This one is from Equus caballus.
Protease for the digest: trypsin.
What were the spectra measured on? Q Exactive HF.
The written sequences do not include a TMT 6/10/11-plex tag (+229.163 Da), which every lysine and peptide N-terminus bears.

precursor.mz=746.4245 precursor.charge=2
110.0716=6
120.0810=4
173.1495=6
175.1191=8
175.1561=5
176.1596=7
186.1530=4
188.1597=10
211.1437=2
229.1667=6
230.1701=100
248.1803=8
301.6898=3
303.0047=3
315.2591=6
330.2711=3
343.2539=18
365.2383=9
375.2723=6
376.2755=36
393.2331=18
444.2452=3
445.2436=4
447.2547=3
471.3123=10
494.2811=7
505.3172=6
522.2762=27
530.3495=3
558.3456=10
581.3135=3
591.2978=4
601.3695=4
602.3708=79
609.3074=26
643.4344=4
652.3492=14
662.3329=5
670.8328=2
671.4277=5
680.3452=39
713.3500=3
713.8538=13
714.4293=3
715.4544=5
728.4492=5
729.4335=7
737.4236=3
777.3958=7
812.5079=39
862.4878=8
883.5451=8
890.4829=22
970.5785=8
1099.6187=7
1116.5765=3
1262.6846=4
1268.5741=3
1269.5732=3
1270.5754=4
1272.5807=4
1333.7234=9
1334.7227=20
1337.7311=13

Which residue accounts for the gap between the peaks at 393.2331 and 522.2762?
The two peaks differ by 129.0431; this matches glutamate (E), residue mass 129.0426.

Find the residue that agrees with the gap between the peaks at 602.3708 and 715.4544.
That is a gap of 113.0836, so it matches leucine or isoleucine (L/I) (residue mass 113.0841).

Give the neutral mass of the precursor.
1490.834 Da, where the mass equals 2 times (m/z − 1.00728).

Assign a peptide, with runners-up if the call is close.
YESAPLPEK
Reliability: 0.99

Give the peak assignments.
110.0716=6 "?"
120.0810=4 "?"
173.1495=6 "?"
175.1191=8 "?"
175.1561=5 "?"
176.1596=7 "?"
186.1530=4 "?"
188.1597=10 "?"
211.1437=2 "internal PL"
229.1667=6 "?"
230.1701=100 "whole tag"
248.1803=8 "?"
301.6898=3 "?"
303.0047=3 "?"
315.2591=6 "?"
330.2711=3 "?"
343.2539=18 "?"
365.2383=9 "a(1)"
375.2723=6 "?"
376.2755=36 "y(1)"
393.2331=18 "b(1)"
444.2452=3 "?"
445.2436=4 "?"
447.2547=3 "?"
471.3123=10 "?"
494.2811=7 "a(2)"
505.3172=6 "y(2)"
522.2762=27 "b(2)"
530.3495=3 "?"
558.3456=10 "?"
581.3135=3 "a(3)"
591.2978=4 "b(3)-H2O"
601.3695=4 "?"
602.3708=79 "y(3)"
609.3074=26 "b(3)"
643.4344=4 "?"
652.3492=14 "a(4)"
662.3329=5 "b(4)-H2O"
670.8328=2 "?"
671.4277=5 "?"
680.3452=39 "b(4)"
713.3500=3 "?"
713.8538=13 "?"
714.4293=3 "?"
715.4544=5 "y(4)"
728.4492=5 "?"
729.4335=7 "?"
737.4236=3 "p-H2O^2+"
777.3958=7 "b(5)"
812.5079=39 "y(5)"
862.4878=8 "a(6)"
883.5451=8 "y(6)"
890.4829=22 "b(6)"
970.5785=8 "y(7)"
1099.6187=7 "y(8)"
1116.5765=3 "b(8)"
1262.6846=4 "?"
1268.5741=3 "?"
1269.5732=3 "?"
1270.5754=4 "?"
1272.5807=4 "?"
1333.7234=9 "?"
1334.7227=20 "?"
1337.7311=13 "?"

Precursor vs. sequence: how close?
Compared with the calculated m/z (746.4266), the error amounts to -2.8 ppm.

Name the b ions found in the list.
b1, b2, b3, b4, b5, b6 and b8.

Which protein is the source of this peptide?
Transmembrane protein 126A (TMEM126A, F6RI92), residues 146 to 154.